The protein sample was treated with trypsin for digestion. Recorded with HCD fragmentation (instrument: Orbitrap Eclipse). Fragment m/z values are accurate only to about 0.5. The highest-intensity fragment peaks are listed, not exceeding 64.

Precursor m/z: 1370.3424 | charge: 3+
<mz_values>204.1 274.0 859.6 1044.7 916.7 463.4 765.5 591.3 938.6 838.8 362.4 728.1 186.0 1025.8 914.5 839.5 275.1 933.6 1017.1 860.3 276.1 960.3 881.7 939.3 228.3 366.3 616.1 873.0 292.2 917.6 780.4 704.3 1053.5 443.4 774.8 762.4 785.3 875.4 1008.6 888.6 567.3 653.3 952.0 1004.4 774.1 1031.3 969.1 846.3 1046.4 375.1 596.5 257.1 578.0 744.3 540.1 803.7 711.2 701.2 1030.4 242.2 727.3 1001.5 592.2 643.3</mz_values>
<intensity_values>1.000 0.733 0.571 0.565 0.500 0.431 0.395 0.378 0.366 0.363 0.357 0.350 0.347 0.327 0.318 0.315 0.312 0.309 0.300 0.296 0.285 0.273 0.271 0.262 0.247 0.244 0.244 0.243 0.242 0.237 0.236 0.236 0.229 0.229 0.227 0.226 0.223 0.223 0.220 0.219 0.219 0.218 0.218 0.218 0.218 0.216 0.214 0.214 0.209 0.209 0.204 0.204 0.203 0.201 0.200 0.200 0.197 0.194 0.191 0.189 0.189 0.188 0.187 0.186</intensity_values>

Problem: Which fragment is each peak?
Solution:
ion	m/z
y3	362.4
y4	463.4
y5	591.3
y8	938.6
y9	1053.5
y14^2	803.7
y19^2	1030.4
b2	242.2
b7	859.6
b8	916.7
b9	1044.7
b13^2	774.8
b16^2	969.1
y16^2 or a8	888.6
y5 iso1	592.2
b8 iso1	917.6

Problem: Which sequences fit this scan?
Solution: KLDLNC(+57.02)DGQLDFQEFLNLIGGLAIAC(+57.02)HDSFIQTSQK
Probability: 0.99